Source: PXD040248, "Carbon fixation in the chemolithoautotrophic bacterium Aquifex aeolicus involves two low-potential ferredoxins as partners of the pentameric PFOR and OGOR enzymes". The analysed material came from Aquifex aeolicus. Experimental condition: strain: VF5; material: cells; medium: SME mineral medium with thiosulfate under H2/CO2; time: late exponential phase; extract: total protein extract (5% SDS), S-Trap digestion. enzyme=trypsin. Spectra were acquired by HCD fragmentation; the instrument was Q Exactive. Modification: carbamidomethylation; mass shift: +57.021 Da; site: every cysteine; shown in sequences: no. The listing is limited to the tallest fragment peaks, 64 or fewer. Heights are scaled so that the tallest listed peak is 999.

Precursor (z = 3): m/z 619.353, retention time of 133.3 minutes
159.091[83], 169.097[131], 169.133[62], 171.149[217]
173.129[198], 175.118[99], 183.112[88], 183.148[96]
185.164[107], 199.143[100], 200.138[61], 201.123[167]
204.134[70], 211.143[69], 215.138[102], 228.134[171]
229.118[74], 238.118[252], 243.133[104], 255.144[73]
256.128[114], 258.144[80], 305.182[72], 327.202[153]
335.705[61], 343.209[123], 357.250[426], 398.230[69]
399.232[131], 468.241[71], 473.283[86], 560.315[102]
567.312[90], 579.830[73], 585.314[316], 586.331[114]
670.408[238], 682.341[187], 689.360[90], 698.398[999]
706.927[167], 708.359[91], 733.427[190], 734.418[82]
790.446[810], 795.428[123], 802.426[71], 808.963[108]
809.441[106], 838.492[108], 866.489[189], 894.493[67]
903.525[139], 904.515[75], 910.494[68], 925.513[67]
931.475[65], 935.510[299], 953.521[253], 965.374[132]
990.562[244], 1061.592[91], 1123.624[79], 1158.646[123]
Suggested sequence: RLEWLPASLGFTQPIK (99%)
PTMs: none
Molecular formula: C88H138N22O22
Calculated mass: 1855.0356 Da
Intensity explained: 65%
Bond coverage: 9 of 15
Protein: Cation efflux system (AcrB/AcrD/AcrF family) (acrD3, O66770)
Position in protein: 637-652
Residues whose order the peaks leave open: R1-E3, F11-Q13, P14-K16
What each peak is: 357.250 y(3), 733.427 y(6), 790.446 y(7), 903.525 y(8), 990.562 y(9), 1061.592 y(10), 1158.646 y(11), 579.830 y(11)++, 399.232 b(3), 585.314 b(4), 698.398 b(5), 398.230 b(6)++, 866.489 b(7), 953.521 b(8), 1123.624 b(10), 935.510 b(8)-H2O, 670.408 a(5), 838.492 a(7), 169.097 int(PA), 173.129 int(SL-CO), 183.112 int(SL-H2O), 183.148 int(LP-CO), 201.123 int(SL), 211.143 int(LP), 215.138 int(LE-CO), 238.118 int(PAS-H2O), 243.133 int(LE), 256.128 int(PAS), 258.144 int(SLG), 159.091 imm W
Another precursor seems to contribute: MHDGFTFEVLDVYTGK (3+), giving 204.134 y(2), 305.182 y(3), 567.312 y(5), 682.341 y(6), 795.428 y(7), 894.493 y(8)